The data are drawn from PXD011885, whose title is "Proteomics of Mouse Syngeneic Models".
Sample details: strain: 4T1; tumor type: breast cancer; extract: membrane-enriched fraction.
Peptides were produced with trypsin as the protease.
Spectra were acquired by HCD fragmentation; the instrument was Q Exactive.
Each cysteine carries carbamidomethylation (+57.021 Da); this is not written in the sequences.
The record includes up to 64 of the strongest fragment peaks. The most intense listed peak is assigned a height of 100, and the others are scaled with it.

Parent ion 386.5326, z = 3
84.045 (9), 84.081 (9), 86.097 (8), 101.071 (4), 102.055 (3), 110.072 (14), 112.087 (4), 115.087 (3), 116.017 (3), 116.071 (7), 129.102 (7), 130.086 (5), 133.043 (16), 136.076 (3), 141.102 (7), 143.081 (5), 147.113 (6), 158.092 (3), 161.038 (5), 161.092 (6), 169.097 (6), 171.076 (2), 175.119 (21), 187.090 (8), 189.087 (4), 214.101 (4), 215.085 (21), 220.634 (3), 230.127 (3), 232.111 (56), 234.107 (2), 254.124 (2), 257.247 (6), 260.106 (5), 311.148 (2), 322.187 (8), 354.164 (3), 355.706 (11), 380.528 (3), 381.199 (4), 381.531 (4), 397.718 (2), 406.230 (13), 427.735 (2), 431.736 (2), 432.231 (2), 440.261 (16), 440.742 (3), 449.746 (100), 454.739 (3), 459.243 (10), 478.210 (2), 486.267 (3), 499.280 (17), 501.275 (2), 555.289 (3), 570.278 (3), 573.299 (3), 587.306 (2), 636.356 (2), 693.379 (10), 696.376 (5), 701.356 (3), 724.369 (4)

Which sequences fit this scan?
- CVSTGGRPPAR (very high, 99%)

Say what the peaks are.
{"449.746": "y9++", "232.111": "a2", "175.119": "y1", "499.280": "y10++", "440.261": "y4", "133.043": "a1", "406.230": "y8++", "355.706": "y7++", "693.379": "y7-NH3", "141.102": "int PA-CO", "169.097": "int PA", "161.092": "int ST-CO", "260.106": "b2", "112.087": "imm R-NH3", "189.087": "int ST", "220.634": "y4++", "380.528": "precursor-H2O+++", "440.742": "y9-H2O++", "158.092": "y1-NH3", "636.356": "y6-NH3", "397.718": "y8-NH3++", "171.076": "int ST-H2O"}

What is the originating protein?
Nectin-2 (Nectin2, P32507), residues 174 to 184.

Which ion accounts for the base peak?
The identity of the m/z 449.746 peak is y9++: the last 9 residues (STGGRPPAR), charge 2+.

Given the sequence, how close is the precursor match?
m/z calculated: 386.5330. Resulting error: -1.0 ppm.

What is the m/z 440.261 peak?
The signal at m/z 440.261 corresponds to y4, namely the last 4 residues (PPAR), charge 1+.